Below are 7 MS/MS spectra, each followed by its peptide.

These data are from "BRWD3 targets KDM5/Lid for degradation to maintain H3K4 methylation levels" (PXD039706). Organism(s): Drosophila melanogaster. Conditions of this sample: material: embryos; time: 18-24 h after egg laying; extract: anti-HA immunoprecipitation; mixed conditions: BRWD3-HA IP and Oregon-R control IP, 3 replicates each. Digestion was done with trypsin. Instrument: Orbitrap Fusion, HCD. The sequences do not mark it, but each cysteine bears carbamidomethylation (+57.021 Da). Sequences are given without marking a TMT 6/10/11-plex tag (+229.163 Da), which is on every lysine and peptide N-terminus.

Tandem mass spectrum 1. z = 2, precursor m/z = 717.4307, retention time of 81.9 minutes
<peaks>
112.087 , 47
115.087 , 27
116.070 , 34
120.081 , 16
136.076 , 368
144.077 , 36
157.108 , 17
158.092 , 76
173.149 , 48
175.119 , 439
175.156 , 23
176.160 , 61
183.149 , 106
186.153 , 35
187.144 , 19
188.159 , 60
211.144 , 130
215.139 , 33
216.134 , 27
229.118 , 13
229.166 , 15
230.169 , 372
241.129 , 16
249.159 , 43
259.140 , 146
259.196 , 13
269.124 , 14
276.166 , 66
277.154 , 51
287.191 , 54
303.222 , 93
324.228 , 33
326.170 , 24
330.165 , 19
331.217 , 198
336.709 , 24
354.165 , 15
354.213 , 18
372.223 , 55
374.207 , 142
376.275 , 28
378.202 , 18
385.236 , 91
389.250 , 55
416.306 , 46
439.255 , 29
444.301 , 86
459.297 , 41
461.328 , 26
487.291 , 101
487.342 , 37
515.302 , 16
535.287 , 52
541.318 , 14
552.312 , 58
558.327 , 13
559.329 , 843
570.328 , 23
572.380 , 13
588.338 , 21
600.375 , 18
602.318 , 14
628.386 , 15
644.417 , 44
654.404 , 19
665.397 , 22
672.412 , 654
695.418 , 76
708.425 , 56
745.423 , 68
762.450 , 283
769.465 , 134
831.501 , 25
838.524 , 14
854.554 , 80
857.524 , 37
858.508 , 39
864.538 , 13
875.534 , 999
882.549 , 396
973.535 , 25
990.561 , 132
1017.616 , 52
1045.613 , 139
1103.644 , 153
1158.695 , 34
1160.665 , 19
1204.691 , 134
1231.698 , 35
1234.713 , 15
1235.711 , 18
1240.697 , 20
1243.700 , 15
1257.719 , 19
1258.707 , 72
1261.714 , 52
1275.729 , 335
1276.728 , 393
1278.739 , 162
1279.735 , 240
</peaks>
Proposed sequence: TLDLPIYLTR, probability 99%
Share of listed intensity explained: 74%
Neutral mass: 1432.847 Da
Interpreted peaks: y1 = 175.119, y2 = 276.166, y3 = 389.250, y4 = 552.312, y5 = 665.397, y6 = 762.450, y7 = 875.534, y8 = 990.561, y9 = 1103.644, b1 = 331.217, b2 = 444.301, b3 = 559.329, b4 = 672.412, b5 = 769.465, b6 = 882.549, b7 = 1045.613, b8 = 1158.695, y1-H2O = 157.108, y1-NH3 = 158.092, y2-NH3 = 259.140, y3-NH3 = 372.223, y4-NH3 = 535.287, y6-NH3 = 745.423, y7-H2O = 857.524, y7-NH3 = 858.508, y8-NH3 = 973.535, b3-H2O = 541.318, b4-H2O = 654.404, b6-H2O = 864.538, a1 = 303.222, a2 = 416.306, a4 = 644.417, a6 = 854.554, a7 = 1017.616, parent-H2O^2 = 708.425, internal LP-CO = 183.149, internal LT-CO = 187.144, internal LP = 211.144, internal LT = 215.139, internal LD = 229.118, internal IY-CO = 249.159, internal IY = 277.154, internal LPI = 324.228, internal DLP = 326.170, internal PIY = 374.207, internal YLT = 378.202, internal LDLP = 439.255, internal LPIY = 487.291, internal PIYLT = 588.338, Imm-R-NH3 = 112.087, Imm-Y = 136.076, cleaved tag = 230.169

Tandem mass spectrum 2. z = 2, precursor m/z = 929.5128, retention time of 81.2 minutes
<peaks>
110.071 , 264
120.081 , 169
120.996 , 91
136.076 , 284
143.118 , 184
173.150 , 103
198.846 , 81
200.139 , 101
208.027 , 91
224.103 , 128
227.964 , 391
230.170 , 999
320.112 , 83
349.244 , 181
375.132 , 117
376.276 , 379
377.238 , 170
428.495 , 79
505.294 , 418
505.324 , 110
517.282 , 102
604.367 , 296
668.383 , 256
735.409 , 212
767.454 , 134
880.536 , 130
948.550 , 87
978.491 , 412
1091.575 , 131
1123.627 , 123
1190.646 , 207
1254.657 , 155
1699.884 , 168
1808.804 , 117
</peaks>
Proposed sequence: FQVMNEIVYEK, probability 99%
Share of listed intensity explained: 70%
Neutral mass: 1857.011 Da
Interpreted peaks: y1 = 376.276, y2 = 505.324, y3 = 668.383, y4 = 767.454, y5 = 880.536, y7 = 1123.627, y8 = 1254.657, b1 = 377.238, b2 = 505.294, b3 = 604.367, b4 = 735.409, b6 = 978.491, b7 = 1091.575, b8 = 1190.646, a1 = 349.244, internal MNE = 375.132, Imm-F = 120.081, Imm-Y = 136.076, cleaved tag = 230.170

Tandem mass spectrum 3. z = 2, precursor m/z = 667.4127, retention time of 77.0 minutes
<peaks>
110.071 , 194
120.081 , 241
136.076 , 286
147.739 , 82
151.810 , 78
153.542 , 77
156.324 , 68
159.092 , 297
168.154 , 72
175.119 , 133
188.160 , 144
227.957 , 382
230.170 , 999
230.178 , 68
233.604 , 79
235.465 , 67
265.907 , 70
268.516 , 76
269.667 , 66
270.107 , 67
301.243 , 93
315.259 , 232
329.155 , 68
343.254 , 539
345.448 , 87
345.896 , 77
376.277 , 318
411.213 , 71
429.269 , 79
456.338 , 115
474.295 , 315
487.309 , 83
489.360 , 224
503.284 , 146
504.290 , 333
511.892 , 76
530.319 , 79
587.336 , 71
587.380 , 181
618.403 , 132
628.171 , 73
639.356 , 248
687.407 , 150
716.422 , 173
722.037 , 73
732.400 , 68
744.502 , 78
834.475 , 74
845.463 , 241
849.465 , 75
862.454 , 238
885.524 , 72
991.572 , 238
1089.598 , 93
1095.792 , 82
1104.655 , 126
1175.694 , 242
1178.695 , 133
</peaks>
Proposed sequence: LMLEELK, probability 95%
Share of listed intensity explained: 38%
Neutral mass: 1332.811 Da
Interpreted peaks: y1 = 376.277, y2 = 489.360, y3 = 618.403, y6 = 991.572, b1 = 343.254, b2 = 474.295, b3 = 587.380, b4 = 716.422, b5 = 845.463, a1 = 315.259, cleaved tag = 230.170

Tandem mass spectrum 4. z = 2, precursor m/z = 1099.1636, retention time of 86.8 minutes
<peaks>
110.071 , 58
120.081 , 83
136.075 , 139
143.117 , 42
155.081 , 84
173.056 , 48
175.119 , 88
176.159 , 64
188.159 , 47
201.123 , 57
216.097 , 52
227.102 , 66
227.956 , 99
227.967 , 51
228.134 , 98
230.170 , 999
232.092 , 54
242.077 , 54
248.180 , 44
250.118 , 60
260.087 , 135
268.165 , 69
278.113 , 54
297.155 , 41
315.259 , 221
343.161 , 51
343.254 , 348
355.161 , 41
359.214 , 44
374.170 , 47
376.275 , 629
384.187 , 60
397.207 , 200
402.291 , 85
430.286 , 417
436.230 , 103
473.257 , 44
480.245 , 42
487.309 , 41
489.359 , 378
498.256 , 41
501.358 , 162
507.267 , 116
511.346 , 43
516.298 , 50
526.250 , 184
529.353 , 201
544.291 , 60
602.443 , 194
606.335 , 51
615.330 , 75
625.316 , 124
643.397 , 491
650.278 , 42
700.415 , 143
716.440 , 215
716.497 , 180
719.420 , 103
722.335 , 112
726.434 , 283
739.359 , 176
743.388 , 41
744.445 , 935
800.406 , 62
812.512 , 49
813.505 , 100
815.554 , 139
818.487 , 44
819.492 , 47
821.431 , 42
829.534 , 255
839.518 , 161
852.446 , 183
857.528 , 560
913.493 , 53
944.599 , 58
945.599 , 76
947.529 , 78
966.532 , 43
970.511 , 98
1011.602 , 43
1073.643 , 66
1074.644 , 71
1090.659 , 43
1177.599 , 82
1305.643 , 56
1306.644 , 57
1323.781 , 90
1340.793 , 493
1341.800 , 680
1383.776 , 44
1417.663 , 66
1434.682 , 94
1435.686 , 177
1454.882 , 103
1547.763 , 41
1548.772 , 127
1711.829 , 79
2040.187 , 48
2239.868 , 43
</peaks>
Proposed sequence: LSVNTIPGIEEVNIIK, probability 99%
Share of listed intensity explained: 64%
Neutral mass: 2196.313 Da
Interpreted peaks: y1 = 376.275, y2 = 489.359, y3 = 602.443, y5 = 815.554, y6 = 944.599, y7 = 1073.643, y10 = 1340.793, b1 = 343.254, b2 = 430.286, b3 = 529.353, b4 = 643.397, b5 = 744.445, b6 = 857.528, b8 = 1011.602, y10-NH3 = 1323.781, b3-H2O = 511.346, b5-H2O = 726.434, b6-H2O = 839.518, a1 = 315.259, a2 = 402.291, a3 = 501.358, a6 = 829.534, parent-NH3^2 = 1090.659, internal PG = 155.081, internal NT = 216.097, internal NI = 228.134, internal IPG = 268.165, internal EVN = 343.161, internal PGIE = 397.207, internal PGIEE = 526.250, internal PGIEEV = 625.316, cleaved tag = 230.170, y7 M+1 = 1074.644, y10 M+1 = 1341.800

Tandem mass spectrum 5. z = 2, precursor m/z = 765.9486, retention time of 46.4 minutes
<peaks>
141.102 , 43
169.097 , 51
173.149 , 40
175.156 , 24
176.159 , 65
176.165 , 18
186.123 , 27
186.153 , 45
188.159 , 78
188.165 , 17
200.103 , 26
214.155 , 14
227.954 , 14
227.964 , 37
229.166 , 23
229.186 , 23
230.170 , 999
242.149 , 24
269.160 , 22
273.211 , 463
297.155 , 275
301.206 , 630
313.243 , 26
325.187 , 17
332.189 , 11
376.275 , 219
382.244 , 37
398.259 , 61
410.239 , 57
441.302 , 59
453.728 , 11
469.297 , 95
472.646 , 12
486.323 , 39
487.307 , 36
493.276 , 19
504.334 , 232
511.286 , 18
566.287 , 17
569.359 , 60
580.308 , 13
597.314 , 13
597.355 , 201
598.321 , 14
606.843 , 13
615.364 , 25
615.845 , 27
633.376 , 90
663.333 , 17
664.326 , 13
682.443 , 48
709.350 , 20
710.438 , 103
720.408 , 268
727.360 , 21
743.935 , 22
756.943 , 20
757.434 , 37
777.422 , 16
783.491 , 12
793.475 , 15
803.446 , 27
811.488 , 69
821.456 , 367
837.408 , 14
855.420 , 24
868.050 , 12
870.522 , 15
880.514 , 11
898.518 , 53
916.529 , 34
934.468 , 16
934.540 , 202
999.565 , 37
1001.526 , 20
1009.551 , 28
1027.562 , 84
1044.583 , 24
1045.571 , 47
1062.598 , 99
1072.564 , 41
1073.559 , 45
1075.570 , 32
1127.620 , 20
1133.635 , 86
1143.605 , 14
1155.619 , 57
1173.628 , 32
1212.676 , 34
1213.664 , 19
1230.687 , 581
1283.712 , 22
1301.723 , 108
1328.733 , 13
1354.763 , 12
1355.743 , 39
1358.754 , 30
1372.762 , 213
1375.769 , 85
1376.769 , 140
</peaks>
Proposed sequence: APAQLTSEQK, probability 99%
Share of listed intensity explained: 79%
Neutral mass: 1529.883 Da
Interpreted peaks: y1 = 376.275, y2 = 504.334, y3 = 633.376, y4 = 720.408, y5 = 821.456, y6 = 934.540, y7 = 1062.598, y8 = 1133.635, y9 = 1230.687, y9^2 = 615.845, b1 = 301.206, b2 = 398.259, b3 = 469.297, b4 = 597.355, b5 = 710.438, b6 = 811.488, b7 = 898.518, b8 = 1027.562, b9 = 1155.619, y2-H2O = 486.323, y2-NH3 = 487.307, y3-H2O = 615.364, y5-H2O = 803.446, y6-H2O = 916.529, y7-H2O = 1044.583, y7-NH3 = 1045.571, y9-H2O = 1212.676, y9-NH3 = 1213.664, y9-H2O^2 = 606.843, b6-H2O = 793.475, b7-H2O = 880.514, b8-H2O = 1009.551, a1 = 273.211, a3 = 441.302, a4 = 569.359, a5 = 682.443, a6 = 783.491, a7 = 870.522, a8 = 999.565, a9 = 1127.620, parent-H2O^2 = 756.943, parent-NH3^2 = 757.434, internal PA-CO = 141.102, internal PA = 169.097, internal AQ = 200.103, internal QL-CO = 214.155, internal QL = 242.149, internal PAQ = 297.155, internal PAQL = 410.239, internal PAQLT = 511.286, internal PAQLTS = 598.321, cleaved tag = 230.170

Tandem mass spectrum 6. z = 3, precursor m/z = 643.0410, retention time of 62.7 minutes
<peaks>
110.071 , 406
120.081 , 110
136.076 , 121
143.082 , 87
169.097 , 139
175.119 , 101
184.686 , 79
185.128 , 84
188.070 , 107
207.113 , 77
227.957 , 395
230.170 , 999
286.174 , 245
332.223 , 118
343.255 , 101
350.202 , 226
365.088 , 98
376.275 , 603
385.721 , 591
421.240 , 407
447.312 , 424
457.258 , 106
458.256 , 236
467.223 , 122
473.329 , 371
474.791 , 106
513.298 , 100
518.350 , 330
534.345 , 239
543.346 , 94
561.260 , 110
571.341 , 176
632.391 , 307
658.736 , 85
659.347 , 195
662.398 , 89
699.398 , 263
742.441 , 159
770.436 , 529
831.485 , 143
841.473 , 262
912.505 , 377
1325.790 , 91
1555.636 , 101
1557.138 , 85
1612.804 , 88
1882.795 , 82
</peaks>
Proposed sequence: NNLQAAALAAQNAAK, probability 99%
Share of listed intensity explained: 47%
Neutral mass: 1926.101 Da
Interpreted peaks: y1 = 376.275, y2 = 447.312, y3 = 518.350, y4 = 632.391, y6 = 831.485, b2 = 458.256, b3 = 571.341, b4 = 699.398, b5 = 770.436, b6 = 841.473, b7 = 912.505, a3 = 543.346, a5 = 742.441, cleaved tag = 230.170

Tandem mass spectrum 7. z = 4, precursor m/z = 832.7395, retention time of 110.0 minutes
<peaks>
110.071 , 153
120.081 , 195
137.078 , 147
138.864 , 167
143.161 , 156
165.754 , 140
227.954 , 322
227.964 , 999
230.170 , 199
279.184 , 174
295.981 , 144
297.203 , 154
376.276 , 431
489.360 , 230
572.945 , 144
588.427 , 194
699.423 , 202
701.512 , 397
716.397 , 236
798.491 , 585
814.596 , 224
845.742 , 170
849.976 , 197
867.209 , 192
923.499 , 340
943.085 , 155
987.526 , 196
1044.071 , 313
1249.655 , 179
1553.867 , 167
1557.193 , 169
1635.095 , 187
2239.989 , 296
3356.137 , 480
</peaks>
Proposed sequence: GDLIAVPVGNHEITAEQLAENILLVIK, probability 90%
Share of listed intensity explained: 45%
Neutral mass: 3326.929 Da
Interpreted peaks: y1 = 376.276, y2 = 489.360, y3 = 588.427, y4 = 701.512, y5 = 814.596, b5 = 699.423, b6 = 798.491, b12^2 = 716.397, b16^2 = 923.499, b17^2 = 987.526, b18^2 = 1044.071, b15-H2O^2 = 849.976, Imm-H = 110.071, cleaved tag = 230.170